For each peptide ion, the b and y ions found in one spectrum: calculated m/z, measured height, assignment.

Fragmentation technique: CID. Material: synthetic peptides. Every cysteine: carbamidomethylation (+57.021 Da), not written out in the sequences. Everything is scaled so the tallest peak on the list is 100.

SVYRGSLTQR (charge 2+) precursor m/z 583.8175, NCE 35
	175.119 : 16 (y1)
	187.108 : 5 (b2)
	282.150 : 2 (b5^2)
	303.178 : 22 (y2)
	325.666 : 3 (b6^2)
	350.171 : 2 (b3)
	404.225 : 13 (y3)
	409.236 : 6 (y7^2)
	432.732 : 2 (b8^2)
	490.767 : 12 (y8^2)
	496.762 : 3 (b9^2)
	506.272 : 29 (b4)
	517.309 : 13 (y4)
	540.301 : 5 (y9^2)
	563.294 : 13 (b5)
	604.341 : 12 (y5)
	650.326 : 10 (b6)
	661.363 : 100 (y6)
	763.410 : 33 (b7)
	864.457 : 23 (b8)
	992.516 : 42 (b9)

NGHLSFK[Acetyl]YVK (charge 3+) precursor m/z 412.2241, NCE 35
	147.113 : 79 (y1)
	172.072 : 3 (b2)
	205.126 : 12 (y3^2)
	211.611 : 5 (b4^2)
	246.181 : 59 (y2)
	255.127 : 11 (b5^2)
	290.179 : 56 (y4^2)
	309.131 : 9 (b3)
	328.661 : 15 (b6^2)
	363.713 : 68 (y5^2)
	407.229 : 3 (y6^2)
	409.245 : 16 (y3)
	422.215 : 11 (b4)
	463.771 : 10 (y7^2)
	495.246 : 80 (b8^2)
	509.247 : 29 (b5)
	532.300 : 48 (y8^2)
	544.780 : 34 (b9^2)
	560.811 : 72 (y9^2)
	579.350 : 100 (y4)
	656.315 : 37 (b6)
	726.419 : 27 (y5)
	813.451 : 2 (y6)
	826.421 : 7 (b7)
	926.535 : 2 (y7)
	989.484 : 5 (b8)

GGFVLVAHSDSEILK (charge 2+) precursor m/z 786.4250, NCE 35
	260.197 : 6 (y2)
	262.119 : 8 (b3)
	361.187 : 14 (b4)
	373.281 : 6 (y3)
	464.740 : 3 (y8^2)
	474.271 : 26 (b5)
	492.251 : 1 (b10^2)
	500.259 : 8 (y9^2)
	502.324 : 2 (y4)
	549.793 : 5 (y10^2)
	573.340 : 18 (b6)
	589.356 : 26 (y5)
	600.288 : 2 (b12^2)
	606.335 : 22 (y11^2)
	644.377 : 14 (b7)
	655.869 : 8 (y12^2)
	656.830 : 8 (b13^2)
	704.383 : 12 (y6)
	713.372 : 2 (b14^2)
	729.404 : 6 (y13^2)
	757.914 : 2 (y14^2)
	781.436 : 3 (b8)
	791.415 : 5 (y7)
	868.468 : 7 (b9)
	928.473 : 80 (y8)
	983.495 : 18 (b10)
	999.511 : 100 (y9)
	1070.526 : 3 (b11)
	1098.579 : 53 (y10)
	1199.569 : 14 (b12)
	1211.663 : 24 (y11)
	1310.731 : 1 (y12)
	1312.653 : 25 (b13)
	1425.737 : 17 (b14)

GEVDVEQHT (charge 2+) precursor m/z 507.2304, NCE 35
	187.071 : 32 (b2)
	257.124 : 12 (y2)
	286.140 : 31 (b3)
	385.183 : 24 (y3)
	401.167 : 20 (b4)
	414.198 : 94 (y7^2)
	447.701 : 89 (b8^2)
	478.720 : 4 (y8^2)
	500.235 : 30 (b5)
	514.226 : 47 (y4)
	613.294 : 30 (y5)
	629.278 : 12 (b6)
	728.321 : 100 (y6)
	757.336 : 7 (b7)
	827.389 : 48 (y7)
	894.395 : 7 (b8)

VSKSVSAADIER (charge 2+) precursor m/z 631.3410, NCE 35
	304.162 : 3 (y2)
	315.203 : 13 (b3)
	402.235 : 17 (b4)
	417.246 : 25 (y3)
	474.243 : 2 (y9^2)
	501.303 : 22 (b5)
	532.273 : 12 (y4)
	538.291 : 71 (y10^2)
	544.285 : 2 (b11^2)
	581.807 : 40 (y11^2)
	588.335 : 11 (b6)
	603.310 : 24 (y5)
	659.372 : 9 (b7)
	674.347 : 25 (y6)
	730.409 : 6 (b8)
	761.379 : 100 (y7)
	845.436 : 17 (b9)
	860.447 : 49 (y8)
	947.479 : 94 (y9)
	958.520 : 3 (b10)
	1075.574 : 4 (y10)
	1087.563 : 6 (b11)